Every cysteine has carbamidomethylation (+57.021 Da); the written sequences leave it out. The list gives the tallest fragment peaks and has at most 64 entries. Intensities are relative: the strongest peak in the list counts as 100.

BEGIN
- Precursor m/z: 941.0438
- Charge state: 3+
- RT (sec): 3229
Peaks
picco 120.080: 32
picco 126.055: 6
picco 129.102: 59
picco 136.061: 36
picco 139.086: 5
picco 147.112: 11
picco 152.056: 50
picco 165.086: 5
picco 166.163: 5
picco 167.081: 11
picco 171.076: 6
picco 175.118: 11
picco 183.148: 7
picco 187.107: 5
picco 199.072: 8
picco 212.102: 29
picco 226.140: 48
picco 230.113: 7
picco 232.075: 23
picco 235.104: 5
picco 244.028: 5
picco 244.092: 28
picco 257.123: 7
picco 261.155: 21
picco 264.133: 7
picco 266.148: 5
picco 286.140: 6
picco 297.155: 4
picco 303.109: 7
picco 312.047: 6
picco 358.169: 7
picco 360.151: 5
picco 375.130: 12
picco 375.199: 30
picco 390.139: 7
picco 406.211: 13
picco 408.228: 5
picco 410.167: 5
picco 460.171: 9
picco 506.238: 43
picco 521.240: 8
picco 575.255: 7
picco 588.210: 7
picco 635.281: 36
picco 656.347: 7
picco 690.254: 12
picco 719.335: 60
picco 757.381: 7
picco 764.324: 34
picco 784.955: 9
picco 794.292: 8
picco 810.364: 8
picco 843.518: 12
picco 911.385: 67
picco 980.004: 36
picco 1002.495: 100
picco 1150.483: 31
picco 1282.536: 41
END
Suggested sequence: ACASSETESEAGDIMDQQFEEMNNK - strong
Mods: only the fixed ones | Molecular formula: C111H173N31O49S3 | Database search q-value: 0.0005 | From protein: Tetratricopeptide repeat protein 28 (TTC28, Q96AY4) | Location: 1312-1336 | Stretches of unproven order: A1-C2, S4-M15, D16-Q18
Ions assigned:
y7 911.385
y1-H2O 129.102
y4 506.238
y10 1282.536
y5 635.281
y6 764.324
immonium F 120.080
y9-NH3 1150.483
y3 375.199
internal-AGD 244.092
b2 232.075
y2 261.155
internal-MDQ 375.130
y1 147.112
y3-NH3 358.169
b3 303.109
y9-H2O++ 575.255
b6-H2O 588.210
internal-GDI 286.140

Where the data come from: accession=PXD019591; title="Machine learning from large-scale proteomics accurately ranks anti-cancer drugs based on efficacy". Source organism: Homo sapiens. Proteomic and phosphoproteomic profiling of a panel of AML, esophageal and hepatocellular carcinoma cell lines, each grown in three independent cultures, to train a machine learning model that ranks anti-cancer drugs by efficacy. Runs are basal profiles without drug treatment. The sample: material: cancer cell line. Proteins were proteolysed with trypsin. Source instrument: Q Exactive Plus.